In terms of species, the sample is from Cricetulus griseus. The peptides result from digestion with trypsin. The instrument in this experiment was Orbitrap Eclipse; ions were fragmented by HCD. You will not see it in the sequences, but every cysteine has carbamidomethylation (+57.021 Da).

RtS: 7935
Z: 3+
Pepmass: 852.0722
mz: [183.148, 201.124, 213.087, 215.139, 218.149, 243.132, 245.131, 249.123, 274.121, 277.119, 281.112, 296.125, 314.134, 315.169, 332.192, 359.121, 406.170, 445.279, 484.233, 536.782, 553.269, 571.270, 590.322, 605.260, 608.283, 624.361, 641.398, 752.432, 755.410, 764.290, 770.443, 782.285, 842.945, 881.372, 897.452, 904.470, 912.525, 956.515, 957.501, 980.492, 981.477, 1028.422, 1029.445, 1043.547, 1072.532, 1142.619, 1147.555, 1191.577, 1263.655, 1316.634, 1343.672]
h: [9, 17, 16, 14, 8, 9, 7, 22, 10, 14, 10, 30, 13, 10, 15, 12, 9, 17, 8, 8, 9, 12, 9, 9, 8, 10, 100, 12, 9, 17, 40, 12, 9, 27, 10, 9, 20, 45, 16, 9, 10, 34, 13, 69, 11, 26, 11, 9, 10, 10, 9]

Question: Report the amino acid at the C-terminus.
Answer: The residue is lysine (K).

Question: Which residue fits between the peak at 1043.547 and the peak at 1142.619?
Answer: The separation is 99.072, consistent with valine (V) at residue mass 99.068.

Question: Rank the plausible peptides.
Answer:
* EFFQDDVFPDTAVSWEPVLNAK (confidence 99%)

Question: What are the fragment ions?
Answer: 641.398 = y6+, 1043.547 = y9+, 956.515 = y8+, 770.443 = y7+, 1028.422 = b8+, 296.125 = internal PDT-H2O, 881.372 = b7+, 1142.619 = y10+, 249.123 = a2+, 764.290 = b6-H2O+, 201.124 = y2-NH3+, 445.279 = y4+, 213.087 = internal PD, 332.192 = y3+, 277.119 = b2+, 314.134 = internal PDT, 571.270 = internal PDTAVS, 359.121 = internal QDD, 782.285 = b6+, 752.432 = y7-H2O+, 315.169 = y3-NH3+, 624.361 = y6-NH3+, 406.170 = b3-H2O+, 218.149 = y2+

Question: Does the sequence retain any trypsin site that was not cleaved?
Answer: None present.

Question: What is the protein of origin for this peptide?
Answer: Coronin (H671_7g18649, A0A061HW82), residues 840 to 861 (shared; other genes: 1).

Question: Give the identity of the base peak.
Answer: The identity of the m/z 641.398 peak is y6+: the last 6 residues (PVLNAK), charge 1+.

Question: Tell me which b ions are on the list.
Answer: b2, b6, b7 and b8.